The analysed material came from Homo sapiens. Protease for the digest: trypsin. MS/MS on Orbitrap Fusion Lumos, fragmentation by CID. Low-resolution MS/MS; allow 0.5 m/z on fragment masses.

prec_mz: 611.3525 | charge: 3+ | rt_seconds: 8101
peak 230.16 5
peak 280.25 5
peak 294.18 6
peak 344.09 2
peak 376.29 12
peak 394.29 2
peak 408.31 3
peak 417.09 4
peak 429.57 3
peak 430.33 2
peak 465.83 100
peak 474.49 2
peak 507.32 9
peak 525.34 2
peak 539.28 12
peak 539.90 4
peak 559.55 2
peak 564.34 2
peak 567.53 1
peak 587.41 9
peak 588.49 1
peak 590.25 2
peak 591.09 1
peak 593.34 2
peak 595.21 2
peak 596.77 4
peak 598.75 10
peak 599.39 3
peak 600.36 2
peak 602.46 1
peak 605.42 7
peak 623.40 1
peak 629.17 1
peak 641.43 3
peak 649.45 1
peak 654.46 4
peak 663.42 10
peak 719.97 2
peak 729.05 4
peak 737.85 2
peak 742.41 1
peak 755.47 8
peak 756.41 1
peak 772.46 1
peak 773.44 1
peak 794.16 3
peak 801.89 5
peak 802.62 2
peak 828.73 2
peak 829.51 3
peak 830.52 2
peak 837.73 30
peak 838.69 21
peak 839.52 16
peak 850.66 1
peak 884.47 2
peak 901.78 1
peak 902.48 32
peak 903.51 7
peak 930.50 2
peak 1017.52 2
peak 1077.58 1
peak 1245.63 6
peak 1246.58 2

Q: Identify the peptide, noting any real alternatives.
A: [TMT6plex]-K[TMT6plex]PMDFFTMK[TMT6plex]
Reliability: 99%
Runners-up: none close

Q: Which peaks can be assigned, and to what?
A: b(1)^2+ (294.18) | y(1) (376.29) | b(3)^2+ (408.31) | b(4)^2+ (465.83) | y(2) (507.32) | b(5)^2+ (539.28) | b(1) (587.41) | b(1) isotope (588.49) | prec-H2O^3+ (605.42) | b(7)-H2O^2+ (654.46) | b(7)^2+ (663.42) | b(8)^2+ (729.05) | y(4) (755.47) | y(4) isotope (756.41) | y(5) (902.48) | y(5) isotope (903.51) | b(4) (930.50) | y(6) (1017.52) | b(5) (1077.58) | y(8) (1245.63) | y(8) isotope (1246.58)

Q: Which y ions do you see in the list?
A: y1, y2, y4, y5, y6 and y8.

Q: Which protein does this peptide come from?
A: Peregrin (BRPF1, P55201), residues 671 to 679.

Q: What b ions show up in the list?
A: b1, b3, b4, b5, b7 and b8.

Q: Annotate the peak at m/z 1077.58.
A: The peak at m/z 1077.58 is b(5): the first 5 residues (KPMDF), charge 1+.